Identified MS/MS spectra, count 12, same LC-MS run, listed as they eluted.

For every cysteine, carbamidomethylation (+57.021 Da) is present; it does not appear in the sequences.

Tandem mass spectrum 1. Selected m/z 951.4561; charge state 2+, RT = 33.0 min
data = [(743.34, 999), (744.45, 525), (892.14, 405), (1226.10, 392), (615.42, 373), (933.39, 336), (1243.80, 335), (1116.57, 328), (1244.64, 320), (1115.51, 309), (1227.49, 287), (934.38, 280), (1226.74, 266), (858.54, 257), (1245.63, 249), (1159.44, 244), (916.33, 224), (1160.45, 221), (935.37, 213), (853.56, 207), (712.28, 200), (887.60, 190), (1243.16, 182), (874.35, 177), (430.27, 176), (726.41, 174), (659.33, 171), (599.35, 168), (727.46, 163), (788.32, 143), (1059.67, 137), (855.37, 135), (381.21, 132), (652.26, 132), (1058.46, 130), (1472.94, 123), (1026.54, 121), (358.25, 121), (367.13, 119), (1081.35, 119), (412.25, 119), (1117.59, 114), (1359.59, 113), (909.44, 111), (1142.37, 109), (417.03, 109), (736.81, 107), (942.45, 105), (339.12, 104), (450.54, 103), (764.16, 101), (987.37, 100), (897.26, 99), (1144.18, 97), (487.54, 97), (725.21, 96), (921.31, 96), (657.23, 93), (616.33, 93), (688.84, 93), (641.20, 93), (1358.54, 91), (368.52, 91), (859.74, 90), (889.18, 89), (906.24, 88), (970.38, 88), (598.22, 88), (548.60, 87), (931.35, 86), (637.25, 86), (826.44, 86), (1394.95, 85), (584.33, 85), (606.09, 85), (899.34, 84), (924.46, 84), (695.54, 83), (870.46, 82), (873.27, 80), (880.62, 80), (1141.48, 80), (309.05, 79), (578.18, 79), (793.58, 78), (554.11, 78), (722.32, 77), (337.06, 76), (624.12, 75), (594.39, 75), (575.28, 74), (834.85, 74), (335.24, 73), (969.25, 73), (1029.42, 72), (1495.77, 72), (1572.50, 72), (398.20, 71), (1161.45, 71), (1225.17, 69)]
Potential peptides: {"GGESVNDQGAEDQRQALK": 0.99}
Elemental formula: C75H124N26O32
Theoretical neutral mass: 1900.8875 Da
Precursor error: +5.3 ppm
Cleavages seen: 10 of 17
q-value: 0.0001
From protein: Chaperone protein ClpB (clpB, P63285)
Residues: 145-162
Observed mass: 1900.898 Da
Fragment annotation:
412.25	b5-H2O
430.27	b5
615.42	y5
616.33	y5 iso1
641.20	b7-H2O
659.33	b7
722.32	b14²⁺
726.41	y6-NH3
743.34	y6
744.45	y6 iso1
826.44	b9-H2O
858.54	y7
942.45	parent-H2O²⁺
987.37	y8
1026.54	b11-H2O
1058.46	y9
1115.51	y10
1141.48	b12-H2O
1142.37	b12-NH3
1159.44	b12
1160.45	b12 iso1
1243.80	y11
1244.64	y11 iso1
1358.54	y12

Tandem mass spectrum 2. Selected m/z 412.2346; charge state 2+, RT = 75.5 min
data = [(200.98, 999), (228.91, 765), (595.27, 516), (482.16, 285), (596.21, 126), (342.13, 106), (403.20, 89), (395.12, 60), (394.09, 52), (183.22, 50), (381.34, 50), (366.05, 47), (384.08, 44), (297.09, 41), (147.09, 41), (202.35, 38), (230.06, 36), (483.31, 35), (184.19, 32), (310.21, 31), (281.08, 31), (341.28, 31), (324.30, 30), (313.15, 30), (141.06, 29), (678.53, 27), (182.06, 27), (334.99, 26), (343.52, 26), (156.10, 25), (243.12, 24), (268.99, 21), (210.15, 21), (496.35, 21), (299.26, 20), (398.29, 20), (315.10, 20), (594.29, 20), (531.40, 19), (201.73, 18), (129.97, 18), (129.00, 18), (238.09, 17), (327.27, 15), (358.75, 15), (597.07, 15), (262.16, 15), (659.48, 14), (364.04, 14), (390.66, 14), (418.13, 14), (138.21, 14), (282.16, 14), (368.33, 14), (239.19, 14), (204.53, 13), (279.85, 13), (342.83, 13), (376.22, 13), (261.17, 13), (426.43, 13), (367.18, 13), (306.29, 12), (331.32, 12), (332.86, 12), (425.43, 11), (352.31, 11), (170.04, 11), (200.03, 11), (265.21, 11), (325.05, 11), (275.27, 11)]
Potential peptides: {"DLLTAYK": 0.99}
Elemental formula: C38H62N8O12
Theoretical neutral mass: 822.4487 Da
Precursor error: +7.2 ppm
Cleavages seen: 4 of 6
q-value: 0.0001
From protein: Ribonucleoside-diphosphate reductase 1 subunit alpha (nrdA, P00452)
Residues: 717-723
Observed mass: 822.455 Da
Fragment annotation:
147.09	y1
200.98	a2
228.91	b2
310.21	y2
342.13	b3
403.20	parent-H2O²⁺
482.16	y4
483.31	y4 iso1
595.27	y5
596.21	y5 iso1

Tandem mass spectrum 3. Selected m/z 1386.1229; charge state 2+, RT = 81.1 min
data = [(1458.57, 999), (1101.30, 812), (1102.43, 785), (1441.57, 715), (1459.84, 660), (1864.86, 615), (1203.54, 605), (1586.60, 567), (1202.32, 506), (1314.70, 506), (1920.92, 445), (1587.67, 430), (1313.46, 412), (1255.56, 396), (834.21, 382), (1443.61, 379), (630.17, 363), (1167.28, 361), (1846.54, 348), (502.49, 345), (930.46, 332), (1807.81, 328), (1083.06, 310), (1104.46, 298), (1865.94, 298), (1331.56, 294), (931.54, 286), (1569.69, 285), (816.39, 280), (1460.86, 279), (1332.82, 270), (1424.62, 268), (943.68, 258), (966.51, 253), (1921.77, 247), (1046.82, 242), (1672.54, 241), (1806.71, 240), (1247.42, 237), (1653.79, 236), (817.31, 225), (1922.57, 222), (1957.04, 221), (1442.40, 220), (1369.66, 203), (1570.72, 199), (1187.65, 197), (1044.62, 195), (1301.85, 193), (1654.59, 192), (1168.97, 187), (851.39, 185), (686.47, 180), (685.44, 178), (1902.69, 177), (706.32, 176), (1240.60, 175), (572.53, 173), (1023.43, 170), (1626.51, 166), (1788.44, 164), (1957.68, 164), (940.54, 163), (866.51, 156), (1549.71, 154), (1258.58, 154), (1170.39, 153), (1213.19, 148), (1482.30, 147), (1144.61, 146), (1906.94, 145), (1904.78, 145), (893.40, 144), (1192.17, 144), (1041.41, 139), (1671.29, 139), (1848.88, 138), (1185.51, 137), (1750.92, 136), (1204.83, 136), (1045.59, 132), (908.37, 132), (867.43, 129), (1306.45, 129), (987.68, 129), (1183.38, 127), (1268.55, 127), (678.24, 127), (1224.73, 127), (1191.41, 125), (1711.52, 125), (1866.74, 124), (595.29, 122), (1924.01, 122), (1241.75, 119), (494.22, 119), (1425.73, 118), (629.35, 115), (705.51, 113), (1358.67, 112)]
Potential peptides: {"MMQGGAQFGGGYQQQTGGGNWQQAQR": 0.99}
Elemental formula: C115H171N39O38S2
Theoretical neutral mass: 2770.2089 Da
Precursor error: +8.1 ppm
Cleavages seen: 13 of 25
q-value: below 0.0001
From protein: Co-chaperone protein DjlA (djlA, P31680)
Residues: 174-199
Observed mass: 2770.231 Da
Fragment annotation:
630.17	y5
816.39	y6
834.21	b8-NH3
851.39	b8
908.37	b9
930.46	y7
1044.62	y9
1045.59	y9 iso1
1101.30	y10
1167.28	b12-H2O
1185.51	b12 or y11-NH3
1202.32	y11
1255.56	y24²⁺
1313.46	b13
1441.57	b14
1442.40	b14 iso1
1458.57	y13
1569.69	b15 or y14-NH3
1586.60	y14
1587.67	y14 iso1
1806.71	y16
1807.81	y16 iso1
1920.92	y18
1921.77	y18 iso1

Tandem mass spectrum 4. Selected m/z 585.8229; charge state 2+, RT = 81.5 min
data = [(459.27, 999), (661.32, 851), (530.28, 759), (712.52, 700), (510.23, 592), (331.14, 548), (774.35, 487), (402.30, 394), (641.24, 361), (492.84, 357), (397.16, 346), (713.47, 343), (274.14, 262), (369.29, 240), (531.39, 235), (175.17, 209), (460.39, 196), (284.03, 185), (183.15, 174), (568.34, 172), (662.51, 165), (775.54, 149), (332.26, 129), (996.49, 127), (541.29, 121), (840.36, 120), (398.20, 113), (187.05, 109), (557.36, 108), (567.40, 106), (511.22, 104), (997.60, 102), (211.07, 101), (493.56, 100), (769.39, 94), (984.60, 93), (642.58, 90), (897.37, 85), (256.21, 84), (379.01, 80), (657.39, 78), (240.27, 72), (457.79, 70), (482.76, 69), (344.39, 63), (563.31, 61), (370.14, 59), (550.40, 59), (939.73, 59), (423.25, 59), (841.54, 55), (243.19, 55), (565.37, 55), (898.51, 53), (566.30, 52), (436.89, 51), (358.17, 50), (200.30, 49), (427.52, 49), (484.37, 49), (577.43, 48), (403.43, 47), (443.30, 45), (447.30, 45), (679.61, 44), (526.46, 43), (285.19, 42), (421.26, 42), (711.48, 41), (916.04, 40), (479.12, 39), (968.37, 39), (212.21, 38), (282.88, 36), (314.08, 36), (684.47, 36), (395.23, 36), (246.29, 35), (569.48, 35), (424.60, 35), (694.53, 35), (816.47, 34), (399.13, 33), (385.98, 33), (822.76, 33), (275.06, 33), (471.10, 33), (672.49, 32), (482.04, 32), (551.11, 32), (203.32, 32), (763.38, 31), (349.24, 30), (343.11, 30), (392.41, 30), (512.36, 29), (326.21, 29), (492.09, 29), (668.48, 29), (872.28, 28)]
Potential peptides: {"DAPIIMAGAGVR": 0.99}
Elemental formula: C50H87N15O15S
Theoretical neutral mass: 1169.6227 Da
Precursor error: +7.3 ppm
Cleavages seen: 10 of 11
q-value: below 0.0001
From protein: PF03932 family protein CutC (cutC, Q8XCH4)
Residues: 169-180
Observed mass: 1169.631 Da
Fragment annotation:
175.17	y1
187.05	b2
256.21	y2-H2O or a3
274.14	y2
284.03	b3
331.14	y3
397.16	b4
398.20	b4 iso1
402.30	y4
403.43	y4 iso1
459.27	y5
460.39	y5 iso1
492.84	y10²⁺
510.23	b5
511.22	b5 iso1
530.28	y6
531.39	y6 iso1
641.24	b6
661.32	y7
662.51	y7 iso1
769.39	b8
774.35	y8
775.54	y8 iso1
840.36	b9
841.54	b9 iso1
897.37	b10
898.51	b10 iso1
984.60	y10
996.49	b11
997.60	b11 iso1

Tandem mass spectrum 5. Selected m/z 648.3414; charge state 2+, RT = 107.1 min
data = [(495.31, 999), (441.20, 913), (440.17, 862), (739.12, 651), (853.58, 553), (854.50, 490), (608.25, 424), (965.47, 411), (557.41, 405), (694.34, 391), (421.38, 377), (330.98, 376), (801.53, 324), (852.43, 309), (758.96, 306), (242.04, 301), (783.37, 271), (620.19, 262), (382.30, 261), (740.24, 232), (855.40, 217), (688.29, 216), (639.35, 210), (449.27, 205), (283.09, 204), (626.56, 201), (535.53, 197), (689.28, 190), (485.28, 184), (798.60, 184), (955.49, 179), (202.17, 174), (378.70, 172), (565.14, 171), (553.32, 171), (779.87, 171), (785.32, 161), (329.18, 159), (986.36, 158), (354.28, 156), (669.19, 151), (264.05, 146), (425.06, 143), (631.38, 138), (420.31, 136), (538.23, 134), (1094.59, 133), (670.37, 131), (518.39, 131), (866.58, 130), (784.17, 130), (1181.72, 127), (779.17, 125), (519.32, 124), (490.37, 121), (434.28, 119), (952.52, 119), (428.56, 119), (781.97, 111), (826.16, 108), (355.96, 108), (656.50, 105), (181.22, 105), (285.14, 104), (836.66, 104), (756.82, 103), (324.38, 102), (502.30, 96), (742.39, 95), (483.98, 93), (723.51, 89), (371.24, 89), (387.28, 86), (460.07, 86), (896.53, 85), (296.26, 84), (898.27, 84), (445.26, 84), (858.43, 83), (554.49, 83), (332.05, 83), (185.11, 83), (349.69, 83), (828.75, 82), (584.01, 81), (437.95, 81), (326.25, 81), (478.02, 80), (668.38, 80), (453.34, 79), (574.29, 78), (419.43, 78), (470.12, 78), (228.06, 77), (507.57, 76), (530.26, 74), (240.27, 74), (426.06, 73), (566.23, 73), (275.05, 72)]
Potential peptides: {"NSELLMLGQYK": 0.99}
Elemental formula: C57H94N14O18S
Theoretical neutral mass: 1294.6591 Da
Precursor error: +7.0 ppm
Cleavages seen: 9 of 10
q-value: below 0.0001
From protein: Cell shape-determining protein MreC (mreC, P16926)
Residues: 88-98
Observed mass: 1294.668 Da
Fragment annotation:
185.11	b2-NH3
202.17	b2
330.98	b3
495.31	y4
557.41	b5
608.25	y5
639.35	parent-H2O²⁺
688.29	b6
739.12	y6
740.24	y6 iso1
783.37	b7-H2O
801.53	b7
852.43	y7
858.43	b8
965.47	y8
986.36	b9
1094.59	y9
1181.72	y10

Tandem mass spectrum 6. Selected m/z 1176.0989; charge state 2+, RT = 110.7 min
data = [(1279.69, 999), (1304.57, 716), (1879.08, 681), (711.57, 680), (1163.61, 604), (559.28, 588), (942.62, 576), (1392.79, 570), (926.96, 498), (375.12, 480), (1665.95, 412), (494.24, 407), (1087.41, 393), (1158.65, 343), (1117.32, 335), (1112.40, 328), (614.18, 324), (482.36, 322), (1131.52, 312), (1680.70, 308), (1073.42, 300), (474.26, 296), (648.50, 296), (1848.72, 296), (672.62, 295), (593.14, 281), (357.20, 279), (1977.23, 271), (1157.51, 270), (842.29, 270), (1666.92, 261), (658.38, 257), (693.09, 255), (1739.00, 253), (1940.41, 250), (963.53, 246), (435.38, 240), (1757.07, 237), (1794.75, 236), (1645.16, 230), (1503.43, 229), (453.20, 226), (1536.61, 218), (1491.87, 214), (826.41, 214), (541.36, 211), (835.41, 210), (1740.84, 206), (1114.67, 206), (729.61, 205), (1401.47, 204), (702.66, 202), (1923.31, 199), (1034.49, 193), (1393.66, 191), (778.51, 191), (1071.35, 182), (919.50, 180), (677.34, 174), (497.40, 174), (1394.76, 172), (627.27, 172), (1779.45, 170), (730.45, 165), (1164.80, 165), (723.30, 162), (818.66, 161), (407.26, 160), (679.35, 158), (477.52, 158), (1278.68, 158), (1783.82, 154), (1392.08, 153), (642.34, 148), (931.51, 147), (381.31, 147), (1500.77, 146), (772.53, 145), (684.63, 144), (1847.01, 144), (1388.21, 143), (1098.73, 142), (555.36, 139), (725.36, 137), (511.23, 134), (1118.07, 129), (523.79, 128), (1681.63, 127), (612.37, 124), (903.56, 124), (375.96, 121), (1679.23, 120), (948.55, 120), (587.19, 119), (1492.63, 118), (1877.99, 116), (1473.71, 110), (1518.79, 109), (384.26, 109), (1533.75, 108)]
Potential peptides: {"MVTQVISTVNDPYSDQVVIDK": 0.90}
Elemental formula: C102H167N25O36S
Theoretical neutral mass: 2350.1726 Da
Precursor error: +4.5 ppm
Cleavages seen: 8 of 20
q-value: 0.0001
From protein: Cell shape-determining protein MreC (mreC, P16926)
Residues: 119-139
Observed mass: 2350.183 Da
Fragment annotation:
357.20	y3-H2O
375.12	y3
375.96	y3 iso1
474.26	y4
541.36	b5-H2O
555.36	y5-H2O
559.28	b5
842.29	b8-H2O
903.56	y8
931.51	a9
942.62	b9-NH3
1073.42	b10
1163.61	y10
1164.80	y10 iso1
1278.68	y11
1392.79	y12
1393.66	y12 iso1
1473.71	y13-H2O
1491.87	y13
1518.79	b14-NH3
1877.99	b17

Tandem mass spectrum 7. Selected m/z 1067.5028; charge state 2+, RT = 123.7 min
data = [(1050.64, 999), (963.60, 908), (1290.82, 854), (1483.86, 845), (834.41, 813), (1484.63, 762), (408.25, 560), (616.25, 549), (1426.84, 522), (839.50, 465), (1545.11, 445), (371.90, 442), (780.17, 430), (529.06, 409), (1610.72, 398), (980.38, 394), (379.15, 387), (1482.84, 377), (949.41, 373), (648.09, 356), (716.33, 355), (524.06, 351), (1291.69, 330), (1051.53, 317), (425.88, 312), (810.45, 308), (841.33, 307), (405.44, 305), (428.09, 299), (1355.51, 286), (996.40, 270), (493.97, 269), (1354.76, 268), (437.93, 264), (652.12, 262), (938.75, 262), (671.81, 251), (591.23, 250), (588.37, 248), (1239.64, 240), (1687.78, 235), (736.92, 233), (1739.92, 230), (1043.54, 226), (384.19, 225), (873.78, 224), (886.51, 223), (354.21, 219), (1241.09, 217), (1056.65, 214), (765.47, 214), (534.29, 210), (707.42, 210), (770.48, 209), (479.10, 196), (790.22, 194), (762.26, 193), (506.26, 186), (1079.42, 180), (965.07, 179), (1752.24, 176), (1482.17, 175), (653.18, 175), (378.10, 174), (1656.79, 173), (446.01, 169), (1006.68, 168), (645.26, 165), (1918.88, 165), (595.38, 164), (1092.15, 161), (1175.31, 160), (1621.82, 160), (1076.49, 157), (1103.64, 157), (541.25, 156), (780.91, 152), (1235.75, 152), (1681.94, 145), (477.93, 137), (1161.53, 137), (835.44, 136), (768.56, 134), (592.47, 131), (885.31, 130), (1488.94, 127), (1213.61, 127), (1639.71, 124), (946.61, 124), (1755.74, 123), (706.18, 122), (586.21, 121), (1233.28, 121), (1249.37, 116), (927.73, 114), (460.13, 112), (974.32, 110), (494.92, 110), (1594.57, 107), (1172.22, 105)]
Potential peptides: {"AM(ox)AYAQGADYLEQDLVMTK": 0.99}
Elemental formula: C92H144N22O32S2
Theoretical neutral mass: 2132.9758 Da
Precursor error: +7.1 ppm
Cleavages seen: 12 of 18
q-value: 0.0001
From protein: Glycerophosphodiester phosphodiesterase, periplasmic (glpQ, P09394)
Residues: 52-70
Observed mass: 2132.991 Da
Fragment annotation:
379.15	y3
460.13	y4-H2O
506.26	b5-H2O
524.06	b5
591.23	y5
652.12	b6
706.18	y6
762.26	b8-H2O
780.17	b8
834.41	y7
835.44	y7 iso1
841.33	y15²⁺
963.60	y8
1076.49	y9
1239.64	y10
1354.76	y11
1482.84	y13
1610.72	y14
1639.71	b15-NH3
1656.79	b15
1681.94	y15
1755.74	b16

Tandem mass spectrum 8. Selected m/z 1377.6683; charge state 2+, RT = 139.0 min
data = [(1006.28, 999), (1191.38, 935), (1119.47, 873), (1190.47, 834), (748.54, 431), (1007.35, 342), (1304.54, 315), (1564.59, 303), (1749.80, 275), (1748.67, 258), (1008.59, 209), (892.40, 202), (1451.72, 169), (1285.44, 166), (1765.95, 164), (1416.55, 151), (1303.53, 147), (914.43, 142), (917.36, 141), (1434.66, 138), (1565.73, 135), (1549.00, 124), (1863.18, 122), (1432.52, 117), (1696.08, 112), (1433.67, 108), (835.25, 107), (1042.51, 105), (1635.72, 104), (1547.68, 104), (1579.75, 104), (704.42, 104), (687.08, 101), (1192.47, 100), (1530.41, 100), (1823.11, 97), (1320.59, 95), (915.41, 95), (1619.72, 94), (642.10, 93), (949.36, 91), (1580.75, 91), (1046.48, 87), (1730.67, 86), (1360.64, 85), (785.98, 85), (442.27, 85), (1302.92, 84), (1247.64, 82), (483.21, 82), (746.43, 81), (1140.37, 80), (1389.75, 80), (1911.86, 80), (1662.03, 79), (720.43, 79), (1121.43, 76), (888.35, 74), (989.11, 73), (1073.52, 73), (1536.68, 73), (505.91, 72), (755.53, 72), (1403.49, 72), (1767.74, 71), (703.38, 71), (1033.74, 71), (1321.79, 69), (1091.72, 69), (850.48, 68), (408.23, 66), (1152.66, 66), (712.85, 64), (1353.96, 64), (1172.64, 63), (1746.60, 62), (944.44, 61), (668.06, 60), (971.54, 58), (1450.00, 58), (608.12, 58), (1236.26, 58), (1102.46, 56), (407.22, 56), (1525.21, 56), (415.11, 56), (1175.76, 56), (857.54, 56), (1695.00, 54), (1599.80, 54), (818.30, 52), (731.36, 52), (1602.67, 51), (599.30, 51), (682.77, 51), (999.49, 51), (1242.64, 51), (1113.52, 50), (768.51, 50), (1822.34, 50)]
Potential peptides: {"EGLGVFQNSGADYLIAIGGGSPQDTCK": 0.99}
Elemental formula: C118H184N32O42S
Theoretical neutral mass: 2753.2967 Da
Precursor error: +9.2 ppm
Cleavages seen: 13 of 26
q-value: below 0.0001
From protein: Lactaldehyde reductase (fucO, P0A9S2)
Residues: 78-104
Observed mass: 2753.322 Da
Fragment annotation:
408.23	y3
703.38	a7
731.36	b7
748.54	y6
818.30	y7-NH3
835.25	y7
892.40	y8
914.43	b9-H2O
949.36	y9
971.54	b10-H2O
1006.28	y10
1007.35	y10 iso1
1042.51	b11-H2O
1102.46	y11-NH3
1119.47	y11
1190.47	y12
1303.53	y13
1320.59	b13-H2O
1416.55	y14
1434.66	b14-NH3
1451.72	b14
1536.68	a15
1547.68	b15-NH3
1564.59	b15
1565.73	b15 iso1
1579.75	y15
1580.75	y15 iso1
1635.72	b16
1730.67	b17-H2O
1748.67	b17 or y17-NH3
1765.95	y17

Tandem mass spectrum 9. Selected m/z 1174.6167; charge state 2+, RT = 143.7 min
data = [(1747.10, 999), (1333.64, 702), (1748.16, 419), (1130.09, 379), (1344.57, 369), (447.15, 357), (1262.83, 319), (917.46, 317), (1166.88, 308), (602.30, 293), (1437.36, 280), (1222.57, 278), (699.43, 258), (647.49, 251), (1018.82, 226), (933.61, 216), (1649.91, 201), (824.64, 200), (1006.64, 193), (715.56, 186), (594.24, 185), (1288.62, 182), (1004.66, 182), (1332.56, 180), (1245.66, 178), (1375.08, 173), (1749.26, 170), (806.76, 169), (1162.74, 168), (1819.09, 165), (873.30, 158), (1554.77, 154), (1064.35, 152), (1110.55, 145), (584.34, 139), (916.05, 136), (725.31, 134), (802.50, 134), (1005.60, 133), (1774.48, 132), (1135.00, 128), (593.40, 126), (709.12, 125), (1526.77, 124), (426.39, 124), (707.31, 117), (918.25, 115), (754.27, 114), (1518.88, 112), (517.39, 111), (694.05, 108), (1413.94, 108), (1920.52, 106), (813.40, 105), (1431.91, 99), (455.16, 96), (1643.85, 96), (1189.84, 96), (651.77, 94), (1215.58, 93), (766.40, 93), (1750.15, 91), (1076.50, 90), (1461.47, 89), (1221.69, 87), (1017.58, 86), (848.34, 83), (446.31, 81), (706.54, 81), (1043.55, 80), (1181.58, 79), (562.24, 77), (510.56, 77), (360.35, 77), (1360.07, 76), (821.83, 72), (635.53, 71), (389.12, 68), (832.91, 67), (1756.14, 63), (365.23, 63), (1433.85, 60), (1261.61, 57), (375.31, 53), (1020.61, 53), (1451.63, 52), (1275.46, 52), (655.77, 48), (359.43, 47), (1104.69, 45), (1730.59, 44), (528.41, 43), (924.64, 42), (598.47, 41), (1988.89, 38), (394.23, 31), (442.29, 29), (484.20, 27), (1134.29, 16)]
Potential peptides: {"(pyro)-QKQYAPMSVAQQSLVLFAAER": 0.99}
Elemental formula: C105H166N28O31S
Theoretical neutral mass: 2347.1995 Da
Precursor error: +8.3 ppm
Cleavages seen: 11 of 20
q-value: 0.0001
From protein: ATP synthase subunit alpha (atpA, P0ABB2)
Residues: 433-453
Observed mass: 2347.219 Da
Fragment annotation:
375.31	y3
446.31	y4
584.34	b5-H2O
593.40	y5
602.30	b5
699.43	b6
706.54	y6
802.50	a7
813.40	b7-NH3
917.46	b8
1005.60	y9
1215.58	b11
1261.61	y11
1431.91	y13
1518.88	y14
1526.77	b14-NH3
1649.91	y15
1747.10	y16
1748.16	y16 iso1
1756.14	b16

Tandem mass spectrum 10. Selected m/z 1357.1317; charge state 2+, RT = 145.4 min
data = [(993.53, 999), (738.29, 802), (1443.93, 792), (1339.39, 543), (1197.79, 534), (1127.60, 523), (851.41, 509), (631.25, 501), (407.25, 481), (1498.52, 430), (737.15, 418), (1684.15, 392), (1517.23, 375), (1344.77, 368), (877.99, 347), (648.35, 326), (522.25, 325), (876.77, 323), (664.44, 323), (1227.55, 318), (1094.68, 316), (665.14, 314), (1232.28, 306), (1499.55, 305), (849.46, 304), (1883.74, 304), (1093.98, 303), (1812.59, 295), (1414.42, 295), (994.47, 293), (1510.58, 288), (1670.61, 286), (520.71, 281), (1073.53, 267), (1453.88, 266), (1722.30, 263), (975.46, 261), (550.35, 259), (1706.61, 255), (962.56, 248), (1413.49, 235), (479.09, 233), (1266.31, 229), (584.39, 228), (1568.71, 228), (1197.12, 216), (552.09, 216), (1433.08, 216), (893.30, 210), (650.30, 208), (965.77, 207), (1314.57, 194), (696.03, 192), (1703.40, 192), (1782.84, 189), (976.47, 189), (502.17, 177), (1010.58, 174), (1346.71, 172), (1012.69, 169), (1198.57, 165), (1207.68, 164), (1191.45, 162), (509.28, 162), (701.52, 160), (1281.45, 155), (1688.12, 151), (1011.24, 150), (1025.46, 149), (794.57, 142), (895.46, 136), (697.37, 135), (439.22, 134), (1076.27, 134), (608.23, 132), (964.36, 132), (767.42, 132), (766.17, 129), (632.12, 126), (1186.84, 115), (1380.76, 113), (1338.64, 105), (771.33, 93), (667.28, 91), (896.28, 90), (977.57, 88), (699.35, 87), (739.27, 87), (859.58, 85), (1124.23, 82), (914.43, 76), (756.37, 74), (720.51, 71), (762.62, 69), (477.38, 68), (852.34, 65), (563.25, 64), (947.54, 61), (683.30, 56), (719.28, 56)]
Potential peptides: {"(pyro)-QVSGM(ox)EYTLCNSFGFGGTNGSLIFK": 0.90}
Elemental formula: C120H177N29O39S2
Theoretical neutral mass: 2712.2200 Da
Precursor error: +10.6 ppm
Cleavages seen: 8 of 24
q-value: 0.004
From protein: 3-oxoacyl-[acyl-carrier-protein] synthase 2 (fabF, P0AAI7)
Residues: 387-411
Observed mass: 2712.249 Da
Fragment annotation:
407.25	y3
502.17	b5
631.25	b6
632.12	b6 iso1
664.44	y6
895.46	b8
896.28	b8 iso1
993.53	y10
994.47	y10 iso1
1197.79	y12
1344.77	y13

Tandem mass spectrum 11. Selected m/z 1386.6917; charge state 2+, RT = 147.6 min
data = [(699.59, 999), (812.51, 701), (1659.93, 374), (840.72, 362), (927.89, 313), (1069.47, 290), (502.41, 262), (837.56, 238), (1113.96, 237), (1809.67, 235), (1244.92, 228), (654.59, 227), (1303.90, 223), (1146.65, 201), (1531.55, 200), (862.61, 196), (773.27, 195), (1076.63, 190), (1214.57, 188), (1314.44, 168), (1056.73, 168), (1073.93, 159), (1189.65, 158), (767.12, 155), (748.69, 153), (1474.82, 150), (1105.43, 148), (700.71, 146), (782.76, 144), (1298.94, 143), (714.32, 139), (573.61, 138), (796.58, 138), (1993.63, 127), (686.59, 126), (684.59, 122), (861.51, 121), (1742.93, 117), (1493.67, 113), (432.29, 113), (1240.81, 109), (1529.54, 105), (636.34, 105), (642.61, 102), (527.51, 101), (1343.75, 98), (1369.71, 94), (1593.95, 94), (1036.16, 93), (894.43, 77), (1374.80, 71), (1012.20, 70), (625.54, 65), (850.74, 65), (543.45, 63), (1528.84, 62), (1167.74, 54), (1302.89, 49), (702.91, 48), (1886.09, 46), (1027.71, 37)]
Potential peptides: {"ATIDAYIPPQSLEEMWDIPGLQER": 0.90}
Elemental formula: C124H190N30O40S
Theoretical neutral mass: 2771.3476 Da
Precursor error: +7.6 ppm
Cleavages seen: 7 of 23
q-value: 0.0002
From protein: Protein translocase subunit SecA (secA, Q8X996)
Residues: 686-709
Observed mass: 2771.369 Da
Fragment annotation:
432.29	y3
527.51	y4-H2O
699.59	y6
700.71	y6 iso1
748.69	b7
812.51	y7
927.89	y8
1113.96	y9
1244.92	y10
1528.84	b14
1659.93	b15

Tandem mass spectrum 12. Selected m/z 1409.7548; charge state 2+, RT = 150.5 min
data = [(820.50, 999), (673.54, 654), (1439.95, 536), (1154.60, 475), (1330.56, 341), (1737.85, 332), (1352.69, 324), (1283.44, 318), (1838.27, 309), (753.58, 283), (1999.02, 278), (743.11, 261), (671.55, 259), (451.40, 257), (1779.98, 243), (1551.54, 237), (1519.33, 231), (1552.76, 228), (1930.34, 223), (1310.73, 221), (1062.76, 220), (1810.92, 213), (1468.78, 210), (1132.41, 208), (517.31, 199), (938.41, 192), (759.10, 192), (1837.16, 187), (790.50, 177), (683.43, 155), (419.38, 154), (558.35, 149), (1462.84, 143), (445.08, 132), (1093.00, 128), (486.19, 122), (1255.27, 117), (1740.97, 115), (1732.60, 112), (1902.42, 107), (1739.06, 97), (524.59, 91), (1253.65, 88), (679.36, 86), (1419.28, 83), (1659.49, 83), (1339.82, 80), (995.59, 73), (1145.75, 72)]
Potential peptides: {"IIMAEIPSLLGNVTVINGYFPQGESR": 0.90}
Elemental formula: C127H204N32O38S
Theoretical neutral mass: 2817.4735 Da
Precursor error: +7.6 ppm
Cleavages seen: 6 of 25
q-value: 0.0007
From protein: Exodeoxyribonuclease III (xthA, P09030)
Residues: 91-116
Observed mass: 2817.495 Da
Fragment annotation:
558.35	b5
671.55	b6
673.54	y6
820.50	y7
1154.60	y10
1737.85	y16
1999.02	b19

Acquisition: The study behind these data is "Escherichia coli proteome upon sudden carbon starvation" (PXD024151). The sample is from Escherichia coli. The study compares the proteome of Escherichia coli in exponential growth in LB with cells that were suddenly shifted to carbon-free M9 salts for 4 hours. Each condition has two biological replicates, analysed label-free. Recorded for this sample: material: cells. The protein sample was treated with trypsin for digestion. These are CID spectra acquired on LTQ Orbitrap Elite. Fragment masses are of low resolution, good to about 0.5 m/z.